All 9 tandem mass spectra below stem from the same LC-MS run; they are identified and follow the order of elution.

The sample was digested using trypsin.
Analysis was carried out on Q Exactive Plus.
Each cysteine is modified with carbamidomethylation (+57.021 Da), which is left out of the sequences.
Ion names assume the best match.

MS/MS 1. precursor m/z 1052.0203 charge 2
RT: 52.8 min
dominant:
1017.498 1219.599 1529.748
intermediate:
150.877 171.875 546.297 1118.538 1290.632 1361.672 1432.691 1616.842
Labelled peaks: y16 at 1529.748, y10 at 1017.498, y12 at 1219.599, y13 at 1290.632, y14 at 1361.672, y11 at 1118.538, y5 at 546.297, y15 at 1432.691
Candidate: GVTASASPAAATTPTSADAATQR [probable]
Bond coverage: 8 of 22
Taxon: Plasmodium berghei
Order not fixed by the main ion series: G1-S7, P14-D18, A19-R23

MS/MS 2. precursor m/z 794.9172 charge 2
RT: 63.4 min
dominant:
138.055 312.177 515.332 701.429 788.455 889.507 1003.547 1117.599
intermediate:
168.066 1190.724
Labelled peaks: y10 at 1117.599, y4 at 515.332, y9 at 1003.547, y7 at 788.455, y6 at 701.429, y8 at 889.507
Candidate: LTEQNNTSSVILNR [probable]
Bond coverage: 6 of 13
Taxon: Plasmodium berghei
Order not fixed by the main ion series: L1-Q4, S9-V10, I11-R14

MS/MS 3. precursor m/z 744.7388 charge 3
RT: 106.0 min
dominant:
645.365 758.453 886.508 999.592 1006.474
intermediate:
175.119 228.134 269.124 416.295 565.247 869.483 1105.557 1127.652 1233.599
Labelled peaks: b8 at 1006.474, y7 at 886.508, y8 at 999.592, y6 at 758.453, y5 at 645.365, b9 at 1105.557, b10 at 1233.599, y1 at 175.119, internal-VQ at 228.134, y3 at 416.295, y7-NH3 at 869.483, y9 at 1127.652
Candidate: IIRDTYEDVQIQINDLKR [probable]
Bond coverage: 8 of 17
Taxon: Plasmodium berghei
Order not fixed by the main ion series: I1-D8, N14-D15, L16-K17

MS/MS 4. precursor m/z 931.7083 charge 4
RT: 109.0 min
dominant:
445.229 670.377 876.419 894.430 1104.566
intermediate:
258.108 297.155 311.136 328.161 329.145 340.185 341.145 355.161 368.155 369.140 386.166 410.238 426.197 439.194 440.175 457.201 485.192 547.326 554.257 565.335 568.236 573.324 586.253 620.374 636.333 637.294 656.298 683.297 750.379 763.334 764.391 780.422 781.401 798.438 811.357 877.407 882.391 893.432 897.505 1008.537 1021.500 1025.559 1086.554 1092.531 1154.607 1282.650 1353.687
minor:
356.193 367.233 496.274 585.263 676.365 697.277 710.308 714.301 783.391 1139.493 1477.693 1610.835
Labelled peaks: y6 at 670.377, y4 at 445.229, b9 at 894.430, b11 at 1104.566, b9-H2O at 876.419, internal-EQ at 258.108, y7-NH3 at 781.401, internal-PDQ at 341.145, internal-PEQ at 355.161, internal-PKPLE at 565.335, y8 at 897.505, y7-H2O at 780.422, b5 at 485.192, y7 at 798.438, a5 at 457.201, b9-NH3 at 877.407, internal-EQA-H2O at 311.136, internal-LPE at 340.185, y10 at 1154.607, y9 at 1025.559, b11-H2O at 1086.554, internal-PEQA at 426.197, y12 at 1353.687, internal-PQALPL at 620.374, internal-EQA at 329.145, internal-QEQ at 386.166, internal-PQA at 297.155, internal-PEQAQE at 683.297, internal-PEQAQ at 554.257, y5 at 573.324, internal-PQAL at 410.238, y11 at 1282.650, b8-H2O at 763.334, internal-QAQ at 328.161, y9-NH3 at 1008.537, internal-PLPEQA at 636.333, internal-QEQ-H2O at 368.155, internal-PDQPQA at 637.294, internal-QVQ at 356.193, b7 at 710.308
Candidate: GSPDQPQALPLPEQAQEQAQEQAQEQVQPKPLES [probable]
Bond coverage: 13 of 33
Order not fixed by the main ion series: G1-Q5, P6-Q7, A8-L9, P10-L11, P12-Q22, P31-S34

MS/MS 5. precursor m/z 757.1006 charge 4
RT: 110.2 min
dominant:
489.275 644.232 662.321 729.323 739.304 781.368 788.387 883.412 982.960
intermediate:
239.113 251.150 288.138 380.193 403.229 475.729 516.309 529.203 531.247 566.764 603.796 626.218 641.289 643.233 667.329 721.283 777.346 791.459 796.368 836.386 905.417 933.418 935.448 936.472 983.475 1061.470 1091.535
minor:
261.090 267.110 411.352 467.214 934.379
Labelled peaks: y4 at 489.275, b14++ at 781.368, y15++ at 883.412, y7 at 788.387, y17++ at 982.960, b7 at 796.368, b9++ at 531.247, b8 at 933.418, y10++ at 603.796, b6 at 667.329, b10++ at 566.764, internal-EHL at 380.193, b3 at 288.138, b9 at 1061.470, b8++ at 467.214
Candidate: GVMEHLEHQAQGFPEEFRDSPDVTNR [probable]
Bond coverage: 11 of 25
Order not fixed by the main ion series: G1-M3, E4-L6, G12-P14, F17-D19, S20-D22, V23-R26

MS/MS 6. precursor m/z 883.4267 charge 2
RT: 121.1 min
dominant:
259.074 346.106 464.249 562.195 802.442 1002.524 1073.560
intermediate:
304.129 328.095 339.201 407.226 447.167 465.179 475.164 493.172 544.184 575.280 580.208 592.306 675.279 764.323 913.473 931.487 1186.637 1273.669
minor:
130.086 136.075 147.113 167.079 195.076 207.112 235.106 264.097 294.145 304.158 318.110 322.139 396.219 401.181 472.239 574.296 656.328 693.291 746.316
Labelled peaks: y7 at 802.442, y10 at 1073.560, b3 at 346.106, y9 at 1002.524, y4 at 464.249, b5-H2O at 562.195, b2 at 259.074, b4-H2O at 475.164, b4 at 493.172, y8 at 931.487, a4 at 465.179, y12 at 1273.669, b3-H2O at 328.095, y11 at 1186.637, y5 at 592.306, y5-NH3 at 575.280, b5 at 580.208, b6-H2O at 675.279, y8-H2O at 913.473, internal-SFS-H2O at 304.129, b7 at 764.323, y3 at 407.226, internal-PIQ at 339.201, internal-SF-CO at 207.112, b6 at 693.291, y1 at 147.113, a3 at 318.110, b7-H2O at 746.316, b2-CH4SO at 195.076, internal-SF at 235.106, internal-SFS at 322.139, imm Y at 136.075, y1-NH3 at 130.086
Candidate: (pyro)-QM(ox)SFSLAAEPIQGPYK [secure]
Bond coverage: 12 of 15
Order not fixed by the main ion series: Q1-M2, P10-I11, P14-Y15

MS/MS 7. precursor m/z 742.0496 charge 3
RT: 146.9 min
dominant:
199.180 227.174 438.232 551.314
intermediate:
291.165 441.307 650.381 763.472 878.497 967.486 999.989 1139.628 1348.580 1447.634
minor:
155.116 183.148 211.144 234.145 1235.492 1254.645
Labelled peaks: a2 at 199.180, y5 at 551.314, b2 at 227.174, y4 at 438.232, y3 at 291.165, y8 at 878.497, y6 at 650.381, b16++ at 967.486, y7 at 763.472, y2 at 234.145, y11 at 1254.645
Candidate: ILEDM(ox)RPVDNFDLVLFGSK [secure]
Bond coverage: 9 of 18
Order not fixed by the main ion series: E3-V8, D9-F11, S18-K19

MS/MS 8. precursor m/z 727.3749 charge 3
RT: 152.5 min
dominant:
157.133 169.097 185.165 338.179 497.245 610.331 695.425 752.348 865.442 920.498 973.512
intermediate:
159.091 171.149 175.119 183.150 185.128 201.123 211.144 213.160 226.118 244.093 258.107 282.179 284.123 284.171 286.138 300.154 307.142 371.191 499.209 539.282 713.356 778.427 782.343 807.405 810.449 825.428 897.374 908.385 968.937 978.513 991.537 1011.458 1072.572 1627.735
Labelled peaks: b5 at 610.331, y7 at 973.512, b8 at 865.442, b4 at 497.245, y5 at 695.425, y8 at 1072.572, y6 at 810.449, y1 at 175.119, b7 at 778.427, internal-IPA at 282.179
Candidate: RQPDIPASNEVYDFIIFR [secure]
Bond coverage: 9 of 17
Taxon: Plasmodium berghei
Order not fixed by the main ion series: R1-D4, P6-A7, N9-E10, F14-F17

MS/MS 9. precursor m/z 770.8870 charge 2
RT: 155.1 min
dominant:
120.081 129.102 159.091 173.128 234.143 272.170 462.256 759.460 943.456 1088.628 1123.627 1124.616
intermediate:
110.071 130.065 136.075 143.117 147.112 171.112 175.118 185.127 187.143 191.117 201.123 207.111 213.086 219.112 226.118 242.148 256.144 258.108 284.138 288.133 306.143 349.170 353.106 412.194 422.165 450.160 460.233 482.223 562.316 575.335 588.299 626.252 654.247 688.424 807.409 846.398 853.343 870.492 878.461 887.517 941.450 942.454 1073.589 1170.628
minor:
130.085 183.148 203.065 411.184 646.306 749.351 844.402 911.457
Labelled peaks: imm W at 159.091, y2 at 234.143, y7 at 759.460, y4 at 462.256, y1-H2O at 129.102, y5 at 575.335, y1 at 147.112, b8 at 853.343, y3 at 349.170, internal-PWQ at 412.194, y8 at 887.517, b6 at 654.247, y9 at 1073.589, b4-H2O at 353.106, a6 at 626.252, y10 at 1170.628, b5-H2O at 450.160, y8-NH3 at 870.492, y6 at 688.424, y1-NH3 at 130.085
Candidate: (pyro)-QGDSPWQAILLDSK [secure]
Bond coverage: 10 of 13
Order not fixed by the main ion series: Q1-S4